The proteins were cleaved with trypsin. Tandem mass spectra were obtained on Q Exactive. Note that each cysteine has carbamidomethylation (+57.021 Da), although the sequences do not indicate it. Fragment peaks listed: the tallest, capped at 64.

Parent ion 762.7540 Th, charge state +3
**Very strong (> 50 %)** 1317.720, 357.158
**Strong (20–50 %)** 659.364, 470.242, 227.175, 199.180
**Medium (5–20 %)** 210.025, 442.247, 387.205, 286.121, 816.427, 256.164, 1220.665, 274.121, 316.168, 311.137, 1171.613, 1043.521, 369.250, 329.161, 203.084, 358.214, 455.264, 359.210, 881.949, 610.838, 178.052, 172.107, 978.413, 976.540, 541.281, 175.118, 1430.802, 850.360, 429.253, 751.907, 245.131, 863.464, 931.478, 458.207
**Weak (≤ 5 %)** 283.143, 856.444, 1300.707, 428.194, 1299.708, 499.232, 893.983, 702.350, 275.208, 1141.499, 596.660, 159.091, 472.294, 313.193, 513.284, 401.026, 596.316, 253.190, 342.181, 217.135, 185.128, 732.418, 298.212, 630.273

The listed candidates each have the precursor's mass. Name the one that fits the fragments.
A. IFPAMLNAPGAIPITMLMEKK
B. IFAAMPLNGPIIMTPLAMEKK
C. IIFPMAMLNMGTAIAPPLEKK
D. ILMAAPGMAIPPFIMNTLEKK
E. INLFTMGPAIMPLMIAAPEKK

The answer is D.

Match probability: 99%
Annotated peaks: 185.128 -> internal AI | 199.180 -> a2+ | 203.084 -> internal MA | 217.135 -> internal LM-CO | 227.175 -> b2+ | 245.131 -> internal LM | 274.121 -> internal MAA | 275.208 -> y2+ | 286.121 -> internal PGM | 316.168 -> internal LMA | 342.181 -> internal PPF | 357.158 -> internal APGM | 358.214 -> b3+ | 387.205 -> internal LMAA | 429.253 -> b4+ | 455.264 -> internal IPPF | 470.242 -> internal PGMAI | 610.838 -> y10++ | 659.364 -> y11++ | 732.418 -> y6+ | 856.444 -> b9+ | 863.464 -> y7+ | 893.983 -> y16++ | 976.540 -> y8+ | 1220.665 -> y10+ | 1299.708 -> y11-H2O+ | 1300.707 -> y11-NH3+ | 1317.720 -> y11+ | 1430.802 -> y12+